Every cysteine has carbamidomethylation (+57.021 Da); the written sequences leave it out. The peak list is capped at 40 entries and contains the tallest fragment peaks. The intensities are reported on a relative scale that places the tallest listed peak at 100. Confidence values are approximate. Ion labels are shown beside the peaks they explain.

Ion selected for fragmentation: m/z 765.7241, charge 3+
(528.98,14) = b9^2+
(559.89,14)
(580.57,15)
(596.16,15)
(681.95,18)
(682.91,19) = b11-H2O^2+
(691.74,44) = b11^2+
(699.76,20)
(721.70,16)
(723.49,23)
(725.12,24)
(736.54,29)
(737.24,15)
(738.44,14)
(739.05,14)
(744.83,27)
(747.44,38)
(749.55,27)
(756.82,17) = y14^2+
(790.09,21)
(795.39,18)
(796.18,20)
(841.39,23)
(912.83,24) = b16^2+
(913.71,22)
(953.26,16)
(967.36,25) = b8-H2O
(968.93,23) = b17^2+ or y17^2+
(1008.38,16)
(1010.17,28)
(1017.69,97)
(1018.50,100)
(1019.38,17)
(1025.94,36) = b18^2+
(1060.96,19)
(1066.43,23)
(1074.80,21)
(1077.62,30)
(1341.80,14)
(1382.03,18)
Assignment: KETYNFSDAYYVDAVGLLVK
Probability correct: 90%
Modifications: none
Formula: C107H159N23O33
Calculated monoisotopic mass: 2294.1471 Da
Precursor error: +1.5 ppm
Matched intensity: 20%
Bond coverage: 5 of 19
From protein: Amino acid ABC transporter substrate-binding protein (PAAT family) (C8U37_11425, A0A2T5IHG3)
Position in protein: 130-149
Measured neutral mass: 2294.150 Da
Stretches of unproven order: K1-F6, S7-A9, V12-G16, V19-K20

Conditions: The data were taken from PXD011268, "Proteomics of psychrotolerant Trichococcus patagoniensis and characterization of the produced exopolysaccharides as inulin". Sample: Trichococcus patagoniensis. Recorded for this sample: strain: DSM 18806T; material: cells; treatment: growth at 30 °C; extract: French press lysate, in-gel tryptic digest; fraction: gel slice c. The digest was prepared with trypsin. Which instrument and fragmentation? LTQ Orbitrap and CID. Fragment masses are of low resolution, good to about 0.5 m/z.